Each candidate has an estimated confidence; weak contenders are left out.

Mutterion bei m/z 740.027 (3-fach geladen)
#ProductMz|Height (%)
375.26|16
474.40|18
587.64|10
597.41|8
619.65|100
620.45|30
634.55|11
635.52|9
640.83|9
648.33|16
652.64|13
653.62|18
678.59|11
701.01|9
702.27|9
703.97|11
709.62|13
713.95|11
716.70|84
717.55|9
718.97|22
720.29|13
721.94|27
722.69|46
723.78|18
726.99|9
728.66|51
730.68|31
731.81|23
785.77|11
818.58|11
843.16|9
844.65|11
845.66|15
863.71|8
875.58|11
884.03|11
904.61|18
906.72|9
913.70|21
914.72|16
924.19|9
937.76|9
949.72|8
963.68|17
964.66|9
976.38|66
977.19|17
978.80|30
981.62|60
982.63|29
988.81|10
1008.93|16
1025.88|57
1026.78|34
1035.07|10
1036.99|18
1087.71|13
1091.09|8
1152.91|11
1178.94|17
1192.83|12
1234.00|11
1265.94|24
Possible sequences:
1. YLGGSGDPAYPGGIFNPFGFGK (prob. 0.90)
PTMs: none | Intensity explained: 23% | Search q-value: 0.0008 | Order not fixed by the main ion series: Y1-A9, P11-G13, P17-K22
What each peak is:
y12++	619.65
b10+	981.62
b10+ M+1	982.63
y8+	913.70
b14++	653.62
y6+	652.64
b13+	1192.83
b9+	818.58
y6-H2O+	634.55
y13++	701.01
b15++	726.99

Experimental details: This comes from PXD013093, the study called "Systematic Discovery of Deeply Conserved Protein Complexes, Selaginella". The sample was taken from Selaginella moellendorffii. Experimental condition: run type: fraction series; material: green tissue; extract: native protein extract, size exclusion chromatography; fraction: SEC fraction 06. Cleaved with trypsin. Acquisition instrument: Orbitrap Fusion Lumos. Fragment m/z values are accurate only to about 0.5.